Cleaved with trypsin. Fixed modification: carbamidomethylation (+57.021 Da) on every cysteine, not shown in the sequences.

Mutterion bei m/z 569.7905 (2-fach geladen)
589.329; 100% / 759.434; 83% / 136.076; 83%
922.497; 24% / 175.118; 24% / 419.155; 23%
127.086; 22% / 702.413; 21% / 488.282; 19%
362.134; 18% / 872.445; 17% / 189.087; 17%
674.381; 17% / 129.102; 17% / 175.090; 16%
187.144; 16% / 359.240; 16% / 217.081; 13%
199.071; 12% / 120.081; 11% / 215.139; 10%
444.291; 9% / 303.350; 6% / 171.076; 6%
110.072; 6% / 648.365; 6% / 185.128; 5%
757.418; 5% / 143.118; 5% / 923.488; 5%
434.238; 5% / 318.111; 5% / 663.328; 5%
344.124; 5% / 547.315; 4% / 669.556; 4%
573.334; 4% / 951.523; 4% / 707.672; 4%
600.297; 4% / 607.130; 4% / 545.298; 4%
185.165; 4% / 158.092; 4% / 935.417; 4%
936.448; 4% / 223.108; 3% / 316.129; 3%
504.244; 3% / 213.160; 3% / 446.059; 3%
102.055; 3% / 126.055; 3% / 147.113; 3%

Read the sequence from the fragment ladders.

The neutral mass of the precursor (m/z 569.7905, 2+) is 1137.566 Da.

Start at 19.018 (water plus a proton) and follow the y series from the C-terminus:
y1 175.118: +156.100 = R
y3 359.240: +184.122 = a gap that may be A + L/I (this step gives no order)
y4 488.282: +129.042 = E
y5 589.329: +101.047 = T
y6 702.413: +113.084 = L/I
y7 759.434: +57.021 = G
y8 922.497: +163.063 = Y
What remains between the final y ion and the whole peptide (MH+)? 216.08 = a gap that may be D + T, or E + S (this step gives no order)

Reading, N- to C-terminus: <gap 216.08>YGLTE<gap 184.122>R (unresolved stretches are given as masses). L = Leu or Ile.

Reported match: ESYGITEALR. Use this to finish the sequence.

- ES: calculated 216.075, observed 216.08
- AL: calculated 184.121, observed 184.122
The peptide's calculated mass is 1137.567 Da.

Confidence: firm
Annotation: 589.329 -> y5 | 759.434 -> y7 | 136.076 -> imm(Y) | 922.497 -> y8 | 175.118 -> y1 | 419.155 -> b4-H2O | 702.413 -> y6 | 488.282 -> y4 | 362.134 -> b3-H2O | 189.087 -> a2 | 187.144 -> int(IT-CO) | 359.240 -> y3 | 217.081 -> b2 | 199.071 -> b2-H2O | 215.139 -> int(IT) | 185.128 -> int(AL) | 158.092 -> y1-NH3 | 102.055 -> a1